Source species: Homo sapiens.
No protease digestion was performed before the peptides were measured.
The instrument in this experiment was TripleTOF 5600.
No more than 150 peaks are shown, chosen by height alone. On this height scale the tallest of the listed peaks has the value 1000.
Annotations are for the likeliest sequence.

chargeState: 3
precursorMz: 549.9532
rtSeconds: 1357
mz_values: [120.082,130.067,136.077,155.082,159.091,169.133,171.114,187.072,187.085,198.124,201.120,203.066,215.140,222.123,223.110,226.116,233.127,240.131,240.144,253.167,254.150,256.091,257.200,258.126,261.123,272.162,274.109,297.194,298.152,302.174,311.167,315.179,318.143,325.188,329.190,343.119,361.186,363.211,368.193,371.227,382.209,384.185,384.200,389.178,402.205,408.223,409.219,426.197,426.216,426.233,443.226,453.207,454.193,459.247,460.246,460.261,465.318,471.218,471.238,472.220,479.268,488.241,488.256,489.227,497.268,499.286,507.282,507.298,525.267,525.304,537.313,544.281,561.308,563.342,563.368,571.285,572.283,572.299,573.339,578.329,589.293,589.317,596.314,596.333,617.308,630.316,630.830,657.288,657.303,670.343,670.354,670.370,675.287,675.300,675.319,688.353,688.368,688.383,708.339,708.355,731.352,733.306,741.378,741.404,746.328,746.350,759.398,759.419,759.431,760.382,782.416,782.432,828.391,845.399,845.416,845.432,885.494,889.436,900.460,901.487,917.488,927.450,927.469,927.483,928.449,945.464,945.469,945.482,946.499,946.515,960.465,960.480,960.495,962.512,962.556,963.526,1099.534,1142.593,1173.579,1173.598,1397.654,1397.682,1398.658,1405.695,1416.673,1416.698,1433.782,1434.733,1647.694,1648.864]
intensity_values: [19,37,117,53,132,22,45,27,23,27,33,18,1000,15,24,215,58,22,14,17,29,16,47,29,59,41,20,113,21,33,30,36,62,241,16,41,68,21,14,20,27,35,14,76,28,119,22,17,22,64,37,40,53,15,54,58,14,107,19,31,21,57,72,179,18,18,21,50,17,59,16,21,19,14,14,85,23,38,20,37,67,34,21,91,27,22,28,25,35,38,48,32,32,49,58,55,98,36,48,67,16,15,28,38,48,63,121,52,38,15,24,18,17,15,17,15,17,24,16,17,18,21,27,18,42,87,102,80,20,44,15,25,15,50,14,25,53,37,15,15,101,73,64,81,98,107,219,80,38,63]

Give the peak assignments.
* 136.08 = Imm-Y
* 159.09 = Imm-W
* 215.14 = y2
* 226.12 = int. PGA
* 233.13 = a2
* 254.15 = int. AVT-H2O
* 261.12 = b2
* 272.16 = int. AVT
* 302.17 = y3
* 318.14 = b3
* 325.19 = int. PGAV
* 361.19 = a4
* 371.23 = int. AVTV
* 389.18 = b4
* 426.23 = int. PGAVT
* 488.26 = b5
* 525.30 = int. PGAVTV
* 544.28 = parent-NH3 3+
* 571.29 = b6-H2O
* 572.28 = b6-H2O isotope
* 572.30 = y11-NH3 2+
* 589.29 = b6
* 630.32 = b12 2+
* 670.35 = b7-H2O
* 688.37 = b7
* 708.36 = b14-H2O 2+
* 741.40 = b8-H2O
* 759.40 = b8
* 889.44 = y8
* 917.49 = a9
* 927.47 = b9-H2O
* 945.48 = b9
* 960.48 = y9
* 1142.59 = y11-H2O
* 1416.67 = b14-NH3

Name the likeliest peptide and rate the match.
- YPGAVTVAWKADSSPV [confident, 99%]

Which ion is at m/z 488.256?
The ion b5 accounts for m/z 488.256: the first 5 residues (YPGAV), charge 1+.

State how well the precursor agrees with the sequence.
Calculated m/z: 549.9508; error: +4.5 ppm.

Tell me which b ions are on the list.
b2, b3, b4, b5, b6, b7, b8, b9 and b12.

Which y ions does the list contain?
y2, y3, y8 and y9.